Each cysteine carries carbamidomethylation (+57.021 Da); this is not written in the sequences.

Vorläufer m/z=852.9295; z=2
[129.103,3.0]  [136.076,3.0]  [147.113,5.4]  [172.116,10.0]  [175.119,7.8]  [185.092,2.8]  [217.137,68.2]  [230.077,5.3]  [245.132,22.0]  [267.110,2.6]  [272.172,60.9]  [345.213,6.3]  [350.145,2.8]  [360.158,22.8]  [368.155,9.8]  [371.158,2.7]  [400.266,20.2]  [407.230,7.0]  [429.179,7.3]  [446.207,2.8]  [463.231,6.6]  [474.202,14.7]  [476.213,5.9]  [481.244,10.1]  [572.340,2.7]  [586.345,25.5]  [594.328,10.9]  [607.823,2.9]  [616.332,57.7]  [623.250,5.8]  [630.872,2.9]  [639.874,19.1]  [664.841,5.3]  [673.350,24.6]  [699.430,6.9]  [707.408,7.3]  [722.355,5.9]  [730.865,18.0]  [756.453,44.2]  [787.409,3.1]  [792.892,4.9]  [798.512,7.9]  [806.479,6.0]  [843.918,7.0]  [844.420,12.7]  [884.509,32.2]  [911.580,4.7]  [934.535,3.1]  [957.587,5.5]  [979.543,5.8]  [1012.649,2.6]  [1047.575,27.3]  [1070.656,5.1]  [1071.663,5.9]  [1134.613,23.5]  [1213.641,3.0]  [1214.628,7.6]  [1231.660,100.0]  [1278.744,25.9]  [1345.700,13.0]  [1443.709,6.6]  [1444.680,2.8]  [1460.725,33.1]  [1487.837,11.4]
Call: MIDNPSYQGIWKPR
Confidence: 99%
Competing matches: none in contention
Modified residues: none | Chemical formula: C77H117N21O21S | Precursor error: -0.5 ppm | From protein: Calnexin (CANX, P27824) | Position in protein: 387-400 | Taxon: Homo sapiens | Precursor neutral mass: 1703.844 Da | Residues whose order the peaks leave open: none
Fragment assignments:
* 136.076 = Imm-Y
* 175.119 = y1
* 185.092 = PS internal
* 217.137 = a2
* 230.077 = DN internal
* 245.132 = b2
* 272.172 = y2
* 360.158 = b3
* 400.266 = y3
* 446.207 = a4
* 474.202 = b4
* 476.213 = PSYQ internal
* 586.345 = y4
* 607.823 = y10-NH3^2
* 616.332 = y10^2
* 664.841 = y11-NH3^2
* 673.350 = y11^2
* 699.430 = y5
* 722.355 = y12-NH3^2
* 730.865 = y12^2
* 756.453 = y6
* 787.409 = y13^2
* 843.918 = prec-H2O^2
* 844.420 = prec-NH3^2
* 884.509 = y7
* 1047.575 = y8
* 1134.613 = y9
* 1213.641 = y10-H2O
* 1214.628 = y10-NH3
* 1231.660 = y10
* 1345.700 = y11
* 1443.709 = y12-NH3
* 1460.725 = y12

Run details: Source organism: Homo sapiens. Experimental condition: run type: fraction series; strain: Hep3B; material: cells; health: hepatocellular carcinoma; method: Q Exactive, data-dependent LC-MS/MS; fraction: fraction 12. Fragmentation method: HCD.